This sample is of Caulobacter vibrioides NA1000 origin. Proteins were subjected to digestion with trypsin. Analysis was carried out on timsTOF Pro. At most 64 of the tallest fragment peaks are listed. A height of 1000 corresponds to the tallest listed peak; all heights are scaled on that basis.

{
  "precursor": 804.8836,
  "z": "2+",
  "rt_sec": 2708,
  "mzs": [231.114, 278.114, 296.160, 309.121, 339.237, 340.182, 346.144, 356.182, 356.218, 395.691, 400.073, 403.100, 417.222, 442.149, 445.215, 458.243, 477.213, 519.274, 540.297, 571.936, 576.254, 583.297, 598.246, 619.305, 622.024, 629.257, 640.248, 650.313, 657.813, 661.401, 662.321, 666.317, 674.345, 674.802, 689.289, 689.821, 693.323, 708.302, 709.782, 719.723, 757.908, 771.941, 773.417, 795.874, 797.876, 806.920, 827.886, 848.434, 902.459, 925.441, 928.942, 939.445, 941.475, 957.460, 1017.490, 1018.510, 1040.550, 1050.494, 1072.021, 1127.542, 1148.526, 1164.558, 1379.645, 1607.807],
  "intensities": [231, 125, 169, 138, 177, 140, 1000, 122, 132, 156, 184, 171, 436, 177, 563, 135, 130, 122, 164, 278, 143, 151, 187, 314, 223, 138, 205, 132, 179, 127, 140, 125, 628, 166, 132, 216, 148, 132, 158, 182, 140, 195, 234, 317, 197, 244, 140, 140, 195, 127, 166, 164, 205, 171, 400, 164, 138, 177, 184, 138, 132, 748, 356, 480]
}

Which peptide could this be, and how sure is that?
{"MVDVFDEVEEQLR": 0.99}

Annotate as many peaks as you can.
346.144 -> b3; 1164.558 -> y9; 674.345 -> y5; 445.215 -> b4; 1017.490 -> y8; 795.874 -> prec-H2O^2; 773.417 -> y6; 231.114 -> b2; 689.821 -> y11^2; 902.459 -> y7; 689.289 -> b6-H2O

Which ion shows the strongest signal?
The peak at m/z 346.144 is the ion b3, which here means the first 3 residues (MVD), charge 1+.

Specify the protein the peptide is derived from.
Conserved hypothetical membrane protein (CCNA_01724, A0A0H3C8N5), residues 1 to 13.